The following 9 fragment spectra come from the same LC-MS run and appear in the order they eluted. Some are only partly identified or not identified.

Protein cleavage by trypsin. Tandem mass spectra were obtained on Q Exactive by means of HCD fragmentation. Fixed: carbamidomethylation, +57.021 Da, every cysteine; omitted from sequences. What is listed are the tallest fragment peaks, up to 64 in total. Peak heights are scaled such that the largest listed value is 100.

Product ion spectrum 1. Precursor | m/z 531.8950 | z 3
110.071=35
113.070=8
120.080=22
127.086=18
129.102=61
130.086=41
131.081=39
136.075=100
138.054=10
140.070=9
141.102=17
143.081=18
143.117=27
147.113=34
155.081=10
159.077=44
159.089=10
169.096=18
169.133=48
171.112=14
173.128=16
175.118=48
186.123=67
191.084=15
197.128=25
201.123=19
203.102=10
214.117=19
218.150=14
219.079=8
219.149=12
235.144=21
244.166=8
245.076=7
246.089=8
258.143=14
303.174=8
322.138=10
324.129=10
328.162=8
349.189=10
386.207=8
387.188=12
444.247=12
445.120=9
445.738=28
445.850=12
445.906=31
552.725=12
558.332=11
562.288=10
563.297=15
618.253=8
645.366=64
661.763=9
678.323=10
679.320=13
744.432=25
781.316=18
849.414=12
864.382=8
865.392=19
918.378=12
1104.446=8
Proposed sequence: TGLSMGEHCE(+14.02)EMAK
Match probability: 45%
Also possible: TGLSMGEHCEE(+14.02)MAK [45%]
Precursor neutral mass: 1592.663 Da
Peaks accounted for (best match): y1-H2O+ 129.102 | b2+ 159.077 | y1-NH3+ 130.086 | a2+ 131.081 | Imm-H 110.071 | y1+ 147.113 | y2-NH3+ 201.123 | y6+ 781.316 | int(GLS) 258.143 | y2+ 218.150 | y9++ 552.725 | y7+ 918.378 | y3+ 349.189 | int(GEH) 324.129 | y11++ 661.763 | y10++ 618.253 | y9+ 1104.446 | a3+ 244.166

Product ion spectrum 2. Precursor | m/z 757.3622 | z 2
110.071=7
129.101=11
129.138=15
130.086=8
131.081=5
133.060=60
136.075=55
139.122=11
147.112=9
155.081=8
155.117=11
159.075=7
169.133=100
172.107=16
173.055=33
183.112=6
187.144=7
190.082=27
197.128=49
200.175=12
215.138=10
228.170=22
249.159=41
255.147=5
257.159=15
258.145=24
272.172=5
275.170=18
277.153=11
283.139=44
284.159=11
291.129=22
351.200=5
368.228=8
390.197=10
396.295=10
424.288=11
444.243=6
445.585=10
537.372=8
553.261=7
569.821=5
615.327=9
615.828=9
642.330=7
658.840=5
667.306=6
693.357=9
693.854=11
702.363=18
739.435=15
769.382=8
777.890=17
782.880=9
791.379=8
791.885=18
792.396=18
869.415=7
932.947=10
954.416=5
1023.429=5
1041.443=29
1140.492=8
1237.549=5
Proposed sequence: IYPVSGETNYN(+0.98)QK
Match probability: 99%
Modifications: deamidation on N11
Monoisotopic mass: 1512.7096 Da
Matched intensity: 27%
Backbone bonds with an ion: 8 of 12
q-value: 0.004
Precursor neutral mass: 1512.710 Da
Residues the ladder does not order: I1-Y2, P3-V4, G6-T8
Peaks accounted for: Imm-Y 136.075 | a2+ 249.159 | y9+ 1041.443 | y2-NH3+ 258.145 | y2+ 275.170 | y2-H2O+ 257.159 | b2+ 277.153 | y1-H2O+ 129.101 | int(PVS) 284.159 | y3+ 390.197 | y1+ 147.112 | y1-NH3+ 130.086 | y4+ 553.261 | y5+ 667.306 | y9-H2O+ 1023.429 | y11+ 1237.549 | y8+ 954.416

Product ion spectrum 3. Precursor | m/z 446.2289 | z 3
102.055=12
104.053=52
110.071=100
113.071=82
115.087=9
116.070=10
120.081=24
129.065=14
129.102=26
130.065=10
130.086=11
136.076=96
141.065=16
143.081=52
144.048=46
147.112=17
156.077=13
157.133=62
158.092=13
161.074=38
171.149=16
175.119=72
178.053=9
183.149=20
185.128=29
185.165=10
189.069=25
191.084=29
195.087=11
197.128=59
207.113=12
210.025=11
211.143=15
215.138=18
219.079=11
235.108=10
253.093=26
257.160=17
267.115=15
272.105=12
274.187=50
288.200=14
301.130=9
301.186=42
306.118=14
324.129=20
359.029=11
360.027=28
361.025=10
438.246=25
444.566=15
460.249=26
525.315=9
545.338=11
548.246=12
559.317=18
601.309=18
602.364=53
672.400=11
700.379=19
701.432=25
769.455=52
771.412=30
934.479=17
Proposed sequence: IASMYAVYHGPK
Match probability: 99%
Modifications: none
Monoisotopic mass: 1335.6645 Da
Matched intensity: 33%
Backbone bonds with an ion: 8 of 11
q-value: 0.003
Precursor neutral mass: 1335.665 Da
Residues the ladder does not order: I1-A2, S3-M4, G10-P11
Peaks accounted for: Imm-H 110.071 | Imm-Y 136.076 | a2+ 157.133 | Imm-M 104.053 | y3+ 301.186 | y7+ 771.412 | b2+ 185.128 | y1-H2O+ 129.102 | y4+ 438.246 | y6+ 700.379 | y5+ 601.309 | y8+ 934.479 | y1+ 147.112 | b5-H2O+ 548.246 | y1-NH3+ 130.086

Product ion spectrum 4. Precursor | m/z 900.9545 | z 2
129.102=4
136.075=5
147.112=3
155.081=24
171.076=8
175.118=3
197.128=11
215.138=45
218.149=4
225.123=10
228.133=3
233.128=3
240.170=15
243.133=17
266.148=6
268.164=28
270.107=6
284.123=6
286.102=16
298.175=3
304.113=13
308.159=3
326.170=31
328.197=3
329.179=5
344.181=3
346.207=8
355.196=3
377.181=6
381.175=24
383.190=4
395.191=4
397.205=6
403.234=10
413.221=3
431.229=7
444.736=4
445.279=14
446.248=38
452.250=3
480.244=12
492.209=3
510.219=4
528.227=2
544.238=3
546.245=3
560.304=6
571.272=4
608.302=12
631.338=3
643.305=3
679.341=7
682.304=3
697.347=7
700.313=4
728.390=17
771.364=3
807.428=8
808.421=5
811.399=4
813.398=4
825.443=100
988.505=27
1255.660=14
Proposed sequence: unassigned
Precursor neutral mass: 1799.894 Da

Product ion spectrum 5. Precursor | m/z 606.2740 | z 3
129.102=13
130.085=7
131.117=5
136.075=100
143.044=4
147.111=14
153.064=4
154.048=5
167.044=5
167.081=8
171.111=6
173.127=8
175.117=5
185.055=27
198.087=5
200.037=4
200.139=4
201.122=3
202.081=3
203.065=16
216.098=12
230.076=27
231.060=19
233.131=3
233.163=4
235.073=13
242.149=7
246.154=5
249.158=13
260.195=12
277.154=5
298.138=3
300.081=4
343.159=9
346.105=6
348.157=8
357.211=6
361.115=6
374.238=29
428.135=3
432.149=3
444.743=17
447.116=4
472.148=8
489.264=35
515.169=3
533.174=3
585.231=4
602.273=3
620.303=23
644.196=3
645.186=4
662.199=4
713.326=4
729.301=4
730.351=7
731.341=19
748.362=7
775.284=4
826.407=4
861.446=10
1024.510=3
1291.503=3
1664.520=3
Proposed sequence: DDSQSM(+15.99)LYLQMN(+0.98)NLK
Match probability: 98%
Modifications: oxidation on M6 and deamidation on N12
Monoisotopic mass: 1815.8019 Da
Matched intensity: 71%
Backbone bonds with an ion: 9 of 14
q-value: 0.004
Precursor neutral mass: 1815.800 Da
Residues the ladder does not order: S3-L7
Peaks accounted for: Imm-Y 136.075 | y4+ 489.264 | y3+ 374.238 | int(N(+0.98)N) 230.076 | y5+ 620.303 | y6-NH3+ 731.341 | b2+ 231.060 | a2+ 203.065 | y1+ 147.111 | y1-H2O+ 129.102 | int(SM(+15.99)) 235.073 | int(LY-CO) 249.158 | y2+ 260.195 | int(SQ) 216.098 | y7+ 861.446 | int(N(+0.98)NL) 343.159 | int(SM(+15.99)L) 348.157 | int(LQ) 242.149 | y1-NH3+ 130.085 | y6+ 748.362 | int(MN(+0.98)N) 361.115 | y3-NH3+ 357.211 | int(LY) 277.154 | int(SQ-H2O) 198.087 | b7-CH4SO+ 729.301 | b6-H2O+ 662.199 | b7-H2O+ 775.284 | b3-H2O+ 300.081 | y8+ 1024.510 | b5-H2O+ 515.169 | b4-H2O+ 428.135 | int(N(+0.98)N-CO) 202.081

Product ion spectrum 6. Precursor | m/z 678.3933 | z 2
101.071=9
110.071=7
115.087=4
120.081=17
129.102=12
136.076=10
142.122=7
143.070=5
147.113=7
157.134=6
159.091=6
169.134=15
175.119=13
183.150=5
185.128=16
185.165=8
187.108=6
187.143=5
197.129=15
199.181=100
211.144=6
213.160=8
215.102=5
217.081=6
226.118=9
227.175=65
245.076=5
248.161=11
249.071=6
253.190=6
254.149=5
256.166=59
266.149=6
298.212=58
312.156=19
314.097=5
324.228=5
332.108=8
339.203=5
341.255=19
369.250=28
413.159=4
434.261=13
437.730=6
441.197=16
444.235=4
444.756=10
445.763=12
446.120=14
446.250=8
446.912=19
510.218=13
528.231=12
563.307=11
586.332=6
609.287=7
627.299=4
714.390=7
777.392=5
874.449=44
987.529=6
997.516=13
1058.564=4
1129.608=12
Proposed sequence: no peptide assigned
Precursor neutral mass: 1354.772 Da

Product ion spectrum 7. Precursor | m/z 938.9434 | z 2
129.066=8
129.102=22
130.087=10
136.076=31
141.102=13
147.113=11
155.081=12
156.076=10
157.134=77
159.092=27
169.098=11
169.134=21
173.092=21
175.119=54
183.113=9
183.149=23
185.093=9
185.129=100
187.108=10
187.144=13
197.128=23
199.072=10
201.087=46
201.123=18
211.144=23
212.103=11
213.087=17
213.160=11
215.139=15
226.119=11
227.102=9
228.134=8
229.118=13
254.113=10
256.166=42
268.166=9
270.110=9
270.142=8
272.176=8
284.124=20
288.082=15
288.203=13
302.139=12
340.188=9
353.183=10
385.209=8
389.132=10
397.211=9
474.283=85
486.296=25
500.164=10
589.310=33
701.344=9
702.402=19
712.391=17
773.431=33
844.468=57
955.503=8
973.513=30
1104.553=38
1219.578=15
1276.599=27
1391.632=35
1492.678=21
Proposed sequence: ALAETN(+0.98)GDMEAAIDWLR
Match probability: 90%
Modifications: deamidation on N6
Monoisotopic mass: 1875.8673 Da
Matched intensity: 61%
Backbone bonds with an ion: 14 of 16
Precursor neutral mass: 1875.872 Da
Residues the ladder does not order: A1-L2, A12-I13
Peaks accounted for: b2+ 185.129 | y3+ 474.283 | a2+ 157.134 | y7+ 844.468 | y1+ 175.119 | int(AE) 201.087 | b3+ 256.166 | y9+ 1104.553 | y12+ 1391.632 | y4+ 589.310 | y6+ 773.431 | y8+ 973.513 | y11+ 1276.599 | Imm-W 159.092 | y13+ 1492.678 | int(AE-CO) 173.092 | int(ID-CO) 201.123 | y10+ 1219.578 | int(N(+0.98)GD) 288.082 | y2+ 288.203 | int(ID) 229.118 | int(TN(+0.98)GD) 389.132 | b4+ 385.209 | y8-H2O+ 955.503

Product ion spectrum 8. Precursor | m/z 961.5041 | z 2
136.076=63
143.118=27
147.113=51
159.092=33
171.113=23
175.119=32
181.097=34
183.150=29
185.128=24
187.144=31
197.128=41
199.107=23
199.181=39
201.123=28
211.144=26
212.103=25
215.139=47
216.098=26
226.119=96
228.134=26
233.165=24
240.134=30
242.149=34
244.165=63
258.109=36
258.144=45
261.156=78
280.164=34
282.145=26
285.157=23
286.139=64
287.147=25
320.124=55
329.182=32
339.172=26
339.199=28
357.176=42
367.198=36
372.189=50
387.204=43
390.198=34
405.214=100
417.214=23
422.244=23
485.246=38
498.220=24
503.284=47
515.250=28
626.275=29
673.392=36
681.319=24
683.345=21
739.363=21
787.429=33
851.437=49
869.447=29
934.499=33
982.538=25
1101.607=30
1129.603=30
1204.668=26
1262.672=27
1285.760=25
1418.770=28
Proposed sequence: FN(+0.98)GIAGVNTLFNGLLENK
Match probability: 90%
Modifications: deamidation on N2
Monoisotopic mass: 1920.9945 Da
Matched intensity: 30%
Backbone bonds with an ion: 10 of 17
Precursor neutral mass: 1920.994 Da
Residues the ladder does not order: F1-G3, I4-A5, G6-V7, N8-L10, G13-L14
Peaks accounted for: y2+ 261.156 | int(N(+0.98)GI) 286.139 | b3+ 320.124 | y1+ 147.113 | y3-H2O+ 372.189 | y4+ 503.284 | int(LEN) 357.176 | y6+ 673.392 | int(GIA) 242.149 | y3+ 390.198 | y8+ 934.499 | y7+ 787.429 | int(NTL) 329.182 | y13+ 1418.770 | y11+ 1262.672 | int(AGV) 228.134 | int(NGL) 285.157

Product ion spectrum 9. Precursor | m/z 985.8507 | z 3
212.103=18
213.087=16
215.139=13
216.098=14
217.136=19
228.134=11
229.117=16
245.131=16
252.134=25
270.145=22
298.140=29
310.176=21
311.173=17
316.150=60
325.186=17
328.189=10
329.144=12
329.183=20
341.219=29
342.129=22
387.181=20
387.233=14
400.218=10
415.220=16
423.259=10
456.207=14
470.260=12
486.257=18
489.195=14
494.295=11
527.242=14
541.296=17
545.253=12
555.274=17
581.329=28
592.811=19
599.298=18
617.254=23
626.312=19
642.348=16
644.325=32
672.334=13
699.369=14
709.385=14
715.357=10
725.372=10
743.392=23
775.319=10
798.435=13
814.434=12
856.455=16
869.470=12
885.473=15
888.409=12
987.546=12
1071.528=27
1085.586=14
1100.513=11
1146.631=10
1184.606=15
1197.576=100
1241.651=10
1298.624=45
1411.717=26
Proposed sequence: VTDVASAVAAADLVM(+15.99)ILTPDEFQSALYK isolated at M+1
Match probability: 90%
Modifications: oxidation on M15
Monoisotopic mass: 2953.4994 Da
Matched intensity: 62%
Backbone bonds with an ion: 19 of 27
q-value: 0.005
Precursor neutral mass: 2954.530 Da (M+1 peak)
Residues the ladder does not order: V1-D3, S6-A7, A11-D12, V14-I16, D20-E21, Y27-K28
Peaks accounted for: y10+ 1197.576 | b3+ 316.150 | y11+ 1298.624 | b7+ 644.325 | b3-H2O+ 298.140 | y5+ 581.329 | b12+ 1071.528 | y12+ 1411.717 | int(PDEFQ) 617.254 | b8+ 743.392 | int(PDE) 342.129 | y2+ 310.176 | int(VASA) 329.183 | b7-H2O+ 626.312 | y10++ 599.298 | b5+ 486.257 | b6-H2O+ 555.274 | y7+ 856.455 | int(PD) 213.087 | b4+ 415.220 | int(DL) 229.117 | b10+ 885.473 | b13+ 1184.606 | y6+ 709.385 | int(PDEF) 489.195 | int(QS) 216.098 | int(LT) 215.139 | b9+ 814.434 | int(AAAD) 329.144 | y4+ 494.295 | y9+ 1100.513 | y3+ 423.259 | b8-H2O+ 725.372 | int(QSAL) 400.218